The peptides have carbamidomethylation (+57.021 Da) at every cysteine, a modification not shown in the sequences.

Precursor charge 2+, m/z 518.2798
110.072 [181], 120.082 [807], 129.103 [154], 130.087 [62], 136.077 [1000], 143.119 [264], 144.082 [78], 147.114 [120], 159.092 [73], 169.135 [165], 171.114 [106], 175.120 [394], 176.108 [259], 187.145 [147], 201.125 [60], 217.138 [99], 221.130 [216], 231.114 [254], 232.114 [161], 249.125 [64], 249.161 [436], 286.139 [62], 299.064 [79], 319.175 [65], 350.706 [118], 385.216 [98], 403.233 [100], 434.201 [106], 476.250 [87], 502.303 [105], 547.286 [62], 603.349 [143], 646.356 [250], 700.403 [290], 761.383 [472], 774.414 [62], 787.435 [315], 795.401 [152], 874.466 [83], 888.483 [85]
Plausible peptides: {"FTSPTVLDR": "99%"}
PTMs: none; Calculated mass: 1034.5397 Da; Mass error: +5.2 ppm; Share of listed intensity explained: 38%; Backbone bonds with an ion: 7 of 8; Species: Candida albicans; Observed mass: 1034.545 Da; Residues whose order the peaks leave open: L7-D8
Identified fragments: y1 = 175.120, y3 = 403.233, y4 = 502.303, y5 = 603.349, y6 = 700.403, y6 2+ = 350.706, y7 = 787.435, y8 = 888.483, b2 = 249.125, b2-H2O = 231.114, a2 = 221.130, int TSP = 286.139, immonium F = 120.082

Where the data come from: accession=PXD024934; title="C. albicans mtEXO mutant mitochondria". Organism(s): Candida albicans. Recorded for this sample: material: isolated mitochondria; extract: FASP trypsin digest. Digestion: trypsin. Setup: LTQ Orbitrap Elite, HCD.